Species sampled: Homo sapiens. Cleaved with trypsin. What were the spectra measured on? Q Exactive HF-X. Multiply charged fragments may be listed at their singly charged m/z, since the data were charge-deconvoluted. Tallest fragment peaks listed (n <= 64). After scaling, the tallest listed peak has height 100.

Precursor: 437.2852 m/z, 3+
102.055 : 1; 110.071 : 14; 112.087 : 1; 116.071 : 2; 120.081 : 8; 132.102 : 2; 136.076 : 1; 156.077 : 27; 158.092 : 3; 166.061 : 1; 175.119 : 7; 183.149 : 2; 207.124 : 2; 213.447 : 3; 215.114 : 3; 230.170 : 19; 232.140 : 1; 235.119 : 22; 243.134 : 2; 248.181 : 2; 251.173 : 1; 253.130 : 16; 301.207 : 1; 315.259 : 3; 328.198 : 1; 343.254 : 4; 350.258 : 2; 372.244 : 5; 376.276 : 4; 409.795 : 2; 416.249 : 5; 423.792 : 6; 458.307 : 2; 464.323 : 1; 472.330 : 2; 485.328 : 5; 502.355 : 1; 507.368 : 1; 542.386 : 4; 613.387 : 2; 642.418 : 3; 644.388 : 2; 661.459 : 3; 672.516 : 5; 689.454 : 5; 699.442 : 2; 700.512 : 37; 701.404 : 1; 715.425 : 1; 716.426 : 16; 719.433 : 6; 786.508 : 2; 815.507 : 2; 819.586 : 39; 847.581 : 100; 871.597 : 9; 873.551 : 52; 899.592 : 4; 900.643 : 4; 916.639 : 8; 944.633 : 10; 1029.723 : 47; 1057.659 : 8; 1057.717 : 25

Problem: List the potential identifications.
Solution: (tmt)-IK(tmt)FPLPH - 0.98

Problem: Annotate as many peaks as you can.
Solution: 110.07 -> imm H, 120.08 -> imm F, 156.08 -> y1+, 230.17 -> intact tag, 235.12 -> y2-H2O+, 253.13 -> y2+, 315.26 -> a1+, 343.25 -> b1+, 672.52 -> a2+, 700.51 -> b2+, 819.59 -> a3+, 847.58 -> b3+, 916.64 -> a4+, 944.63 -> b4+, 1029.72 -> a5+, 1057.72 -> b5+

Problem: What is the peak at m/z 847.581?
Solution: m/z 847.581 is identified as b3+, representing the first 3 residues (IKF), charge 1+.